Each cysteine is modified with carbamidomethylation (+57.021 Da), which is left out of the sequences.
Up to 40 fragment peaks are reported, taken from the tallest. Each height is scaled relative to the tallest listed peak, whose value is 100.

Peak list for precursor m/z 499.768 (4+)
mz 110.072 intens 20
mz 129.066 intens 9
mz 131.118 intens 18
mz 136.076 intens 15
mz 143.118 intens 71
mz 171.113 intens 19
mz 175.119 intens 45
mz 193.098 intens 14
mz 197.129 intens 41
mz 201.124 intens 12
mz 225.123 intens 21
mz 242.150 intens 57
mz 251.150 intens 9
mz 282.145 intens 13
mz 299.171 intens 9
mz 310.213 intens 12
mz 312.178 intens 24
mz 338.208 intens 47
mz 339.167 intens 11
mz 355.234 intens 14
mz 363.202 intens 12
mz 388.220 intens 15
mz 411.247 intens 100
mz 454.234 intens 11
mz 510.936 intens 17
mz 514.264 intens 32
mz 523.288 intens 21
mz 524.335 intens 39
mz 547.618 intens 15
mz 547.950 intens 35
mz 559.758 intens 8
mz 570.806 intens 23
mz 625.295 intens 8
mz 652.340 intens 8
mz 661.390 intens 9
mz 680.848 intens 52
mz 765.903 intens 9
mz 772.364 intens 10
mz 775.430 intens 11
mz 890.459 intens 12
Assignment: (pyro)-QILQGLGYLHDNHIVHR [firm]
Modifications: cyclisation to pyroglutamate on the N-terminus | Elemental formula: C90H138N28O24 | Cleavages seen: 15 of 16 | Protein match: Mitogen-activated protein kinase kinase kinase 6 (MAP3K6, O95382) | Location: 754-770 | Species: Homo sapiens | Precursor neutral mass: 1995.043 Da | Order not shown by the fragments: Q1-I2
Explained peaks:
110.072: imm H
136.076: imm Y
143.118: int(GL-CO)
171.113: int(GL)
175.119: y1+
197.129: a2+
225.123: b2+
242.150: int(LQ)
251.150: int(LH)
299.171: int(LQG)
310.213: a3+
312.178: y2+
338.208: b3+
355.234: int(ILQ)
388.220: y6++
411.247: y3+
454.234: y11+++
510.936: y13+++
514.264: y8++
523.288: b5+
524.335: y4+
570.806: y9++
652.340: y10++
661.390: y5+
680.848: y11++
765.903: y13++
775.430: y6+
890.459: y7+

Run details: Sample from Homo sapiens. Enzyme used for proteolysis: trypsin. Fragmentation | HCD.